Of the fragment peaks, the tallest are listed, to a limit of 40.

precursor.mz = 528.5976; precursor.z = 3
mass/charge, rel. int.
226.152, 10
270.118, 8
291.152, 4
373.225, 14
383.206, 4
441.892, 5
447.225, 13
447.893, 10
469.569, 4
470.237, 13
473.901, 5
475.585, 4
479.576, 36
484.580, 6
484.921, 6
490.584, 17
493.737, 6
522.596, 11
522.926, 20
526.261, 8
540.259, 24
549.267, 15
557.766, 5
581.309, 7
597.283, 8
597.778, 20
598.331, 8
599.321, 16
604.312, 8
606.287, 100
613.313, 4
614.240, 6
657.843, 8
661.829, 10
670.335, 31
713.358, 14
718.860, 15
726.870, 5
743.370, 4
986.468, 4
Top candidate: FPKPEGSQDKSLHN (prob. 0.99)
PTMs: none
Error: -1.9 ppm
Explained intensity: 77%
Bond coverage: 11 of 13
Organism: Mus musculus
Neutral mass: 1582.771 Da
Order not shown by the fragments: G6-S7, H13-N14
Ion assignments: 606.287 (y11^2) | 479.576 (y13^3) | 670.335 (y12^2) | 522.926 (precursor-NH3^3) | 597.778 (y11-NH3^2) | 599.321 (b5) | 549.267 (b10-NH3^2) | 718.860 (y13^2) | 713.358 (y6) | 373.225 (b3) | 470.237 (y4) | 447.225 (y12^3) | 522.596 (precursor-H2O^3) | 661.829 (y12-NH3^2) | 598.331 (y5) | 597.283 (y11-H2O^2) | 270.118 (y2) | 657.843 (b12^2) | 581.309 (b5-H2O) | 614.240 (int. PEGSQD) | 493.737 (b9^2) | 557.766 (y10^2) | 743.370 (b7) | 291.152 (y5-NH3^2) | 383.206 (y3) | 986.468 (b9)

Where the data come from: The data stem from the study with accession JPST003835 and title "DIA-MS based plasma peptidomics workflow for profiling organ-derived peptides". Derived from Mus musculus. Sample preparation did not include digestion with a protease. Instrument | timsTOF HT.